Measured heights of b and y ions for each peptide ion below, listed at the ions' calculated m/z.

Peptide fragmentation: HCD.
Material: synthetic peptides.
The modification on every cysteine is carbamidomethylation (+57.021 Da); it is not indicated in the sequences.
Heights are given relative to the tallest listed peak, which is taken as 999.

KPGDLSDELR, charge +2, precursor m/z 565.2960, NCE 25
175.1190	110	y1
226.1550	210	b2
283.1765	10	b3
288.2030	130	y2
398.2034	130	b4
417.2456	250	y3
501.2485	999	y9++
511.2875	40	b5
532.2725	30	y4
619.3046	140	y5
713.3464	170	b7
732.3887	220	y6
842.3890	120	b8
847.4156	60	y7
904.4371	380	y8
955.4731	70	b9
1001.4898	789	y9

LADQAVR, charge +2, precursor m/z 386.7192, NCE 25
175.1190	100	y1
185.1284	270	b2
274.1874	50	y2
294.6586	20	y5++
300.1554	30	b3
345.2245	100	y3
473.2831	260	y4
588.3100	999	y5
659.3471	769	y6

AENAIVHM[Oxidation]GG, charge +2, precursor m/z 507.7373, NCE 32
201.0870	839	b2
280.0962	330	y3
315.1299	440	b3
386.1670	340	b4
417.1551	999	y4
516.2235	779	y5
629.3076	350	y6
700.3447	250	y7
814.3876	589	y8

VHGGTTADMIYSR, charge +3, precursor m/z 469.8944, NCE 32
175.1190	120	y1
213.1108	10	y3++
237.1346	150	b2
262.1510	130	y2
269.6528	20	y4++
294.1561	40	b3
351.1775	20	b4
370.1721	30	b8++
425.2143	999	y3
452.2252	50	b5
538.2984	529	y4
553.2729	90	b6
624.3100	70	b7
669.3389	190	y5
739.3369	430	b8
784.3658	160	y6
855.4029	20	y7
870.3774	160	b9

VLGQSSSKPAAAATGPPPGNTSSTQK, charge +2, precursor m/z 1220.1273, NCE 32
213.1598	166	b2
275.1714	166	y2
376.2191	166	y3
398.2398	166	b4
463.2511	250	y4
485.2718	166	b5
550.2831	250	y5
651.3308	250	y6
659.3359	83	b7
765.3737	83	y7
787.4308	583	b8
919.4479	500	y9
955.5208	166	b10
977.9951	83	y21++
1016.5007	666	y10
1021.5111	166	y22++
1026.5579	166	b11
1097.5950	250	b12
1113.5535	999	y11
1114.0511	250	y24++
1168.6321	166	b13
1170.5750	833	y12
1269.6797	250	b14
1271.6227	416	y13
1326.7012	333	b15
1342.6598	333	y14
1413.6969	250	y15
1423.7540	83	b16
1484.7340	166	y16
1652.8239	999	y18

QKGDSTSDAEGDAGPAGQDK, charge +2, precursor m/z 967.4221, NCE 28
447.2198	250	y4
615.3097	250	y6
672.3311	500	y7
743.3682	999	y8
819.3479	250	b8
894.3694	250	b19++
903.3928	250	y19++
915.4166	624	y10
1019.4276	250	b10
1044.4592	250	y11
1115.4963	500	y12
1191.4761	250	b12
1230.5233	125	y13
1317.5553	250	y14
1505.6350	125	y16
1677.6835	250	y18

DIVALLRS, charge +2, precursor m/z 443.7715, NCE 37
106.0499	68	y1
229.1183	454	b2
262.1510	68	y2
328.1867	91	b3
375.2350	159	y3
488.3191	318	y4
559.3562	999	y5
658.4246	999	y6

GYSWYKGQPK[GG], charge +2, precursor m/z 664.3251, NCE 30
221.0921	100	b2
261.1557	120	y1
308.1241	70	b3
358.2085	999	y2
494.2034	20	b4
510.7667	10	y7++
543.2885	30	y4
554.2827	50	y8++
635.8144	40	y9++
657.2667	20	b5
671.3835	100	y5
834.4468	200	y6
842.3832	30	b7
970.4418	260	b8
1020.5261	80	y7
1067.4945	20	b9
1107.5582	90	y8

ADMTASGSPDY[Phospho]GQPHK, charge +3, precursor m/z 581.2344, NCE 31
147.1128	130	y1
187.0713	140	b2
284.1717	30	y2
318.1118	60	b3
381.2245	240	y3
405.1707	20	y6++
419.1595	50	b4
490.1966	20	b5
511.2106	999	y8++
554.7266	140	y9++
566.3045	90	y5
583.2373	90	y10++
626.7534	190	y11++
662.2719	120	y12++
712.7957	80	y13++
778.3160	30	y14++
809.3342	100	y6
924.3611	80	y7
1021.4139	430	y8
1108.4459	40	y9
1165.4674	60	y10
1252.4994	60	y11